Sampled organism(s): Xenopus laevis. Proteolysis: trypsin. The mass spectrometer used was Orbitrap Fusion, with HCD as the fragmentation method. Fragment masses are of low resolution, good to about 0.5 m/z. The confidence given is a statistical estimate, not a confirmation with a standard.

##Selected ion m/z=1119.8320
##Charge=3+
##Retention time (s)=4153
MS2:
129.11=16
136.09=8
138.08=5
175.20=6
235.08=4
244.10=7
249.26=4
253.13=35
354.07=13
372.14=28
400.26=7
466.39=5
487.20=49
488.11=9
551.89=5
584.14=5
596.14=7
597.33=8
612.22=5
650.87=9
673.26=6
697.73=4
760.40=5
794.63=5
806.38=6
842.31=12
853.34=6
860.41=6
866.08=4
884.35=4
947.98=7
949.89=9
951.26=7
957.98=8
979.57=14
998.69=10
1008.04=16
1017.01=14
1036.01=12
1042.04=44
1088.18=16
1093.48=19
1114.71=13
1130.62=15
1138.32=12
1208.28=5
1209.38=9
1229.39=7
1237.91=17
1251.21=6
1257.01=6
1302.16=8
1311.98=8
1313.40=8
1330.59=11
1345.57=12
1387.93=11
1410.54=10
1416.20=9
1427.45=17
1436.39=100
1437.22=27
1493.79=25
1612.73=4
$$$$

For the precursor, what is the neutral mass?
The value is 3356.474 Da, the product of (m/z − 1.00728) and 3.

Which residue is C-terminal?
R (arginine).

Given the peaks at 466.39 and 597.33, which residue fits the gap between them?
The spacing comes out at 130.94. That corresponds to methionine (M), residue mass 131.04.

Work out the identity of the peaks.
175.20 -> y1, 466.39 -> y4, 597.33 -> y5, 760.40 -> y6, 1093.48 -> y9, 1345.57 -> y11, 673.26 -> y11²⁺, 806.38 -> y13²⁺, 842.31 -> y14²⁺, 949.89 -> y16²⁺, 1088.18 -> y18²⁺, 1138.32 -> y19²⁺, 1237.91 -> y21²⁺, 1302.16 -> y22²⁺, 1330.59 -> y23²⁺, 1387.93 -> y24²⁺, 1436.39 -> y25²⁺, 957.98 -> y25³⁺, 1493.79 -> y26²⁺, 1042.04 -> y27³⁺, 235.08 -> b2, 372.14 -> b3, 487.20 -> b4, 244.10 -> b4²⁺, 584.14 -> b5, 884.35 -> b8, 354.07 -> b3-H2O, 136.09 -> imm(Y), 488.11 -> b4 13C

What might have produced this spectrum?
- SFHDPNGEVVTYISEAHEHDGYLYMGSFR	99%

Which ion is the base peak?
Ion y25²⁺ is the peak at m/z 1436.39: the last 25 residues (PNGEVVTYISEAHEHDGYLYMGSFR), charge 2+.